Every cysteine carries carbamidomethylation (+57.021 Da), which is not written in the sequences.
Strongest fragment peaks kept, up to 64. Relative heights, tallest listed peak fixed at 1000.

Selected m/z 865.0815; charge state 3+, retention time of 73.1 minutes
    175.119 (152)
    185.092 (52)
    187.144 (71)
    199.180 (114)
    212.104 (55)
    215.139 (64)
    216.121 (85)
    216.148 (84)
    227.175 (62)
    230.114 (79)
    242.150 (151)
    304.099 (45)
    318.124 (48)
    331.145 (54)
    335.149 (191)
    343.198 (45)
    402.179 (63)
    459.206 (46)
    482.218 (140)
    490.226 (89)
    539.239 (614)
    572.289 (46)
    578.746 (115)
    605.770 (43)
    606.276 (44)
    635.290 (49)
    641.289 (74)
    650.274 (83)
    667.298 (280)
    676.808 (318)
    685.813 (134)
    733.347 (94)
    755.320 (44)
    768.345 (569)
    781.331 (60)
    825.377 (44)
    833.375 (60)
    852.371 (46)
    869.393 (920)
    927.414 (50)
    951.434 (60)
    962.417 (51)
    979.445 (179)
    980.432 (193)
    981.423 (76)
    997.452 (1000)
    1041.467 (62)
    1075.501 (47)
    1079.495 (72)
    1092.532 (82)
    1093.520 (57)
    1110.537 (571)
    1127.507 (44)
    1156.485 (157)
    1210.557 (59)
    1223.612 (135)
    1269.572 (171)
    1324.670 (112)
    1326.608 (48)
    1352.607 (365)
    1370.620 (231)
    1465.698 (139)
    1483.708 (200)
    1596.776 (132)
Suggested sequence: AAMGAGISHMNDLTIIQTTQGFCR, probability 99%
Bonds covered: 18 of 23
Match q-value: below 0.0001
From protein: PGM2 protein (PGM2, A6QQ11)
Position in protein: 79-102
Organism: Bos taurus
Stretches of unproven order: A1-G4, S8-M10
Peak assignments: 175.119 -> y1; 335.149 -> y2; 482.218 -> y3; 539.239 -> y4; 667.298 -> y5; 768.345 -> y6; 869.393 -> y7; 997.452 -> y8; 1110.537 -> y9; 1223.612 -> y10; 1324.670 -> y11; 331.145 -> b4; 402.179 -> b5; 459.206 -> b6; 572.289 -> b7; 927.414 -> b10; 1041.467 -> b11; 1156.485 -> b12; 578.746 -> b12^2+; 1269.572 -> b13; 635.290 -> b13^2+; 1370.620 -> b14; 685.813 -> b14^2+; 1483.708 -> b15; 1596.776 -> b16; 318.124 -> y2-NH3; 650.274 -> y5-NH3; 852.371 -> y7-NH3; 979.445 -> y8-H2O; 980.432 -> y8-NH3; 490.226 -> y8-H2O^2+; 1092.532 -> y9-H2O; 1093.520 -> y9-NH3; 1352.607 -> b14-H2O; 676.808 -> b14-H2O^2+; 1465.698 -> b15-H2O; 733.347 -> b15-H2O^2+; 187.144 -> internal-LT-CO; 199.180 -> internal-II-CO; 212.104 -> internal-QT-H2O; 215.139 -> internal-LT; 227.175 -> internal-II; 230.114 -> internal-QT; 242.150 -> internal-IQ; 343.198 -> internal-IQT

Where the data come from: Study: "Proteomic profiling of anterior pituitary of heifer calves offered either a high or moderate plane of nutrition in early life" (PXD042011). Taxonomy: Bos taurus. The protein sample was treated with trypsin for digestion. Spectra were recorded on Q Exactive HF using HCD fragmentation.